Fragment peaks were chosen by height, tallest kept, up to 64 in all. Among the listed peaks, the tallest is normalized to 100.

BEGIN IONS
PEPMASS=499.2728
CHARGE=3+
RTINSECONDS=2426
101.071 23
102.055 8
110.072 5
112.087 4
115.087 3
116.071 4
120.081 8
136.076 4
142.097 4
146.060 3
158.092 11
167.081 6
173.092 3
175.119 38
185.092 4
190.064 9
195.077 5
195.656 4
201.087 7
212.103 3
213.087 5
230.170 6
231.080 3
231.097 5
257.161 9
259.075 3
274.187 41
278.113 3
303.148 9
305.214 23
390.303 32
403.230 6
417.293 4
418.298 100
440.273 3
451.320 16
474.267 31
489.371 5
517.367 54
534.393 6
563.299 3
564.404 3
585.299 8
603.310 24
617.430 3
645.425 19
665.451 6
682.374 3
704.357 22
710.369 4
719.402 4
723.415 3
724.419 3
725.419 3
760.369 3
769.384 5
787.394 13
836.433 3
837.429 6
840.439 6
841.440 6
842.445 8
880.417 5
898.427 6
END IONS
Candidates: {"[TMTpro]-IVQM[Oxidation]TEAEVR": 0.99}
Mods: a TMTpro tag on the N-terminus and oxidation on M4 | Mass error: -4.7 ppm | Backbone bonds with an ion: 9 of 9 | Protein match: Serine/threonine-protein phosphatase PP1-beta catalytic subunit (PPP1CB, P62140) | Species: Homo sapiens | Residues whose order the peaks leave open: none
Fragment ions: 175.119 is y1+; 274.187 is y2+; 403.230 is y3+; 474.267 is y4+; 603.310 is y5+; 704.357 is y6+; 418.298 is b1+; 517.367 is b2+; 645.425 is b3+; 158.092 is y1-NH3+; 257.161 is y2-NH3+; 585.299 is y5-H2O+; 787.394 is y7-CH4SO+; 390.303 is a1+; 489.371 is a2+; 617.430 is a3+; 173.092 is int. EA-CO; 201.087 is int. EA; 213.087 is int. TE-H2O; 231.097 is int. TE; 101.071 is imm. Q; 102.055 is imm. E; 112.087 is imm. R-NH3; 305.214 is tag ion

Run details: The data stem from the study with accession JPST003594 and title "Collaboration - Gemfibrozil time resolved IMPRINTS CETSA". Organism: Homo sapiens. PC3 cells treated with gemfibrozil or DMSO, heat-challenged at several temperatures, soluble proteins digested, TMT16 labelled and pooled per temperature, fractionated offline, analysed on a Q Exactive. The enzyme used for digestion was trypsin. Instrument: Q Exactive; fragmentation: HCD.